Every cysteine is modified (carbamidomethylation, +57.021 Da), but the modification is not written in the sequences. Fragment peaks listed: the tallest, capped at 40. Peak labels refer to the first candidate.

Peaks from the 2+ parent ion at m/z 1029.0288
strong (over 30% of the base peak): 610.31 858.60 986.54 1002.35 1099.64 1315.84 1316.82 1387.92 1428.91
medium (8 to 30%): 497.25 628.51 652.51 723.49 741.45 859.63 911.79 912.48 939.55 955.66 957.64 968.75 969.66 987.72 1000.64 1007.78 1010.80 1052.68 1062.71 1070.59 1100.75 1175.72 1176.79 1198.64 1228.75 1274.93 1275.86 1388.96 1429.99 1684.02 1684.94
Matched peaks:
858.60	y7
986.54	y8 +Q
1099.64	y9 +I
1228.75	y10 +E
1315.84	y11 +S
1428.91	y12 +I
628.51	b6
741.45	b7 +I
957.64	b9 +SE
1070.59	b10 +I
1198.64	b11 +Q
968.75	y8-H2O
969.66	y8-NH3
497.25	b5-H2O
610.31	b6-H2O
723.49	b7-H2O
939.55	b9-H2O
1052.68	b10-H2O
859.63	y7 13C
987.72	y8 13C
1100.75	y9 13C
1316.82	y11 13C
1429.99	y12 13C
Best match: EGAEQIISEIQNQLQ[+0.9840]NLK isolated at M+1
P(correct): 90%
Calculated mass: 2055.0484 Da | Matched intensity: 66% | Backbone bonds with an ion: 6 of 17 | Protein: Transition state regulatory protein AbrB (abrB, P08874) | Taxon: Bacillus subtilis | Stretches of unproven order: E1-I6, N12-K18

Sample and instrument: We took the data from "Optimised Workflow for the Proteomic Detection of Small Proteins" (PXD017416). Taxon: Bacillus subtilis subsp. subtilis str. 168. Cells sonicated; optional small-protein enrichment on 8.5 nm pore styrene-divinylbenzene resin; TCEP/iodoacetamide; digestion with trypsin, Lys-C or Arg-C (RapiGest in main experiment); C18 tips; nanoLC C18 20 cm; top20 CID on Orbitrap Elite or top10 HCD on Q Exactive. Experimental condition: strain: 168 trp+; material: cells (intracellular proteins); extract: Lys-C digest; method: LTQ Orbitrap Elite, CID. For digestion, trypsin was used. Ions fragmented via CID. Fragments were measured at unit resolution, so match them within 0.5 m/z.